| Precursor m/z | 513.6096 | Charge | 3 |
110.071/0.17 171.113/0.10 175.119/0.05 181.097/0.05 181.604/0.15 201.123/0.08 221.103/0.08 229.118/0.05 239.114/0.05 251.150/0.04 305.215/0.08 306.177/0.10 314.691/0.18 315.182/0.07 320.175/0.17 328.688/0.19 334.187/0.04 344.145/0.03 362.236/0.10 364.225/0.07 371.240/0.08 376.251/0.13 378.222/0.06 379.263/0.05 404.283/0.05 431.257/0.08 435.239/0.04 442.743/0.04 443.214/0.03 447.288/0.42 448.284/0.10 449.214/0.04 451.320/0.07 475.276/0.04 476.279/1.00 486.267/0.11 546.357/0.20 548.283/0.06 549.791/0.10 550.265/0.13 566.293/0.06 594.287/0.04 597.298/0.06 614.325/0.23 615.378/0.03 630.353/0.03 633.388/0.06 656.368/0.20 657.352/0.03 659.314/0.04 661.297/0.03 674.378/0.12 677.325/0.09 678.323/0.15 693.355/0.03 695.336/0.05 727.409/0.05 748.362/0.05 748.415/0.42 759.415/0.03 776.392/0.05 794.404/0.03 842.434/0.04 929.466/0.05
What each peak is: 175.119: y1; 435.239: y3; 550.265: y4; 678.323: y5; 376.251: b1; 447.288: b2; 546.357: b3; 633.388: b4; 748.415: b5; 371.240: y3-CH4SO; 486.267: y4-CH4SO; 614.325: y5-CH4SO; 661.297: y5-NH3; 727.409: y6-CH4SO; 842.434: y7-CH4SO; 929.466: y8-CH4SO; 615.378: b4-H2O; 305.215: cleaved tag
Proposed sequence: (tmtpro)-AAVSDIQDLM(ox)R, almost certain
Mods: a TMTpro tag on the N-terminus and oxidation on M10 | Formula: C58[13C]7H112N16[15N]2O22S | Monoisotopic mass: 1537.8095 Da | Precursor error: -1.6 ppm | Matched intensity: 34% | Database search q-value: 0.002 | Protein match: 26S proteasome non-ATPase regulatory subunit 9 (Psmd9, Q9CR00) | Residues: 18-28 | Neutral mass: 1537.807 Da | Cleavage: one end was not made by the enzyme | Order taken from the database: L9-M10

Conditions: The sample under study is from Mus musculus. Conditions of this sample: multiplex: pooled TMTpro-16plex channels of mixed experimental conditions. Cleavage enzyme: trypsin. The peptide ions were fragmented by HCD; the mass spectrometer was Orbitrap Eclipse.